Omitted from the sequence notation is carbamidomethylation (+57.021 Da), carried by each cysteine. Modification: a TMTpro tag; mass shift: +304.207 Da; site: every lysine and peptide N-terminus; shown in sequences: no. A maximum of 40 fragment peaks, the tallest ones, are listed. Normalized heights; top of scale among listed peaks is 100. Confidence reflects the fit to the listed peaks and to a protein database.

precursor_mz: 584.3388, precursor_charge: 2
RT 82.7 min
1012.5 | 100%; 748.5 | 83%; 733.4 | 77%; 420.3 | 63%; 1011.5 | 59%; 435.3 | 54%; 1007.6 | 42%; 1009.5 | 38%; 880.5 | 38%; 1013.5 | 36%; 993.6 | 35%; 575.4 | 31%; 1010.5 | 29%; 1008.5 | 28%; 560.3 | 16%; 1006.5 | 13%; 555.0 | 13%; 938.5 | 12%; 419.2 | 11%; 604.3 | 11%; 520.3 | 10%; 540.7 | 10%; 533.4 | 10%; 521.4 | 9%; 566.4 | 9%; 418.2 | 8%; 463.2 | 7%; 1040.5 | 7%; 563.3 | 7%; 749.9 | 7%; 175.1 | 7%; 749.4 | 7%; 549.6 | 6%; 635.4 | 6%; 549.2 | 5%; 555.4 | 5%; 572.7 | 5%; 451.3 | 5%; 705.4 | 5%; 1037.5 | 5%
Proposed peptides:
  DLAEFLR | 0.99
Modifications: only the fixed ones | Chemical formula: C47[13C]7H87N11[15N]2O15 | Error: +0.9 ppm | Cleavages seen: 6 of 6 | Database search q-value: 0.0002 | Source protein: Uncharacterized protein (KY5_7420c, A0A291QLJ9) | Organism: Streptomyces formicae | Precursor neutral mass: 1166.663 Da
Fragment matches: 175.1: y1; 435.3: y3; 635.4: y5; 748.5: y6; 420.3: b1; 533.4: b2; 604.3: b3; 733.4: b4; 880.5: b5; 993.6: b6; 418.2: y3-NH3; 705.4: a4; 575.4: p-H2O²⁺; 749.4: y6 isotope

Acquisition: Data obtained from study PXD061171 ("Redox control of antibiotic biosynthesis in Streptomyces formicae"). Origin (species): Streptomyces formicae. Sample details: material: whole-cell biomass; medium: SFM agar; time: 5 days growth. The digestion used trypsin. How were the spectra acquired? On Orbitrap Eclipse, using CID. Low-resolution MS/MS; allow 0.5 m/z on fragment masses.